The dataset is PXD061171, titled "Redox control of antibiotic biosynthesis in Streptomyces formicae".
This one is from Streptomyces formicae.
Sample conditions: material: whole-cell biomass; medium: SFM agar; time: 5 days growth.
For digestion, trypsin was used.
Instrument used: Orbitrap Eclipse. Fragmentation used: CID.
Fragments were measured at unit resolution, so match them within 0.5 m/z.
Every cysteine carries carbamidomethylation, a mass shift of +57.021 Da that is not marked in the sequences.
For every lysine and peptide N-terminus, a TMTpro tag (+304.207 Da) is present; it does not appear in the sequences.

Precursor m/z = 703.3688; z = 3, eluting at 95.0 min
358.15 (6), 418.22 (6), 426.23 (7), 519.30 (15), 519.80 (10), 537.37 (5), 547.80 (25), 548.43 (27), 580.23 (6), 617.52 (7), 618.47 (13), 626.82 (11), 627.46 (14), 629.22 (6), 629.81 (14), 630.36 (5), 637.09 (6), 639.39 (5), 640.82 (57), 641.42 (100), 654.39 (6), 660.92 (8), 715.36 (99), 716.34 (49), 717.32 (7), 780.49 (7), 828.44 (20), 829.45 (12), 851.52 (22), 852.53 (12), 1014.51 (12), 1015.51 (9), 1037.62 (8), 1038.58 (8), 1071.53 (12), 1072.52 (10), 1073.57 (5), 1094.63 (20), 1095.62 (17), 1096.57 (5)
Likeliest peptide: QALYAWGWLPAEGADR (99%)
Molecular formula: C92[13C]7H143N23[15N]2O26
Explained intensity: 65%
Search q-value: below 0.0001
Protein match: Serine phosphatase RsbU, regulator of sigma subunit (KY5_3232c, A0A291Q8X7)
Protein's organism: Streptomyces formicae
Precursor neutral mass: 2107.085 Da
Fragment assignments: 418.22 = y4, 618.47 = y6, 715.36 = y7, 358.15 = y7^2, 828.44 = y8, 1014.51 = y9, 1071.53 = y10, 629.22 = y11^2, 617.52 = b3, 780.49 = b4, 851.52 = b5, 426.23 = b5^2, 1037.62 = b6, 519.30 = b6^2, 1094.63 = b7, 547.80 = b7^2, 640.82 = b8^2, 716.34 = y7 isotope, 829.45 = y8 isotope, 852.53 = b5 isotope, 1015.51 = y9 isotope, 1072.52 = y10 isotope, 1095.62 = b7 isotope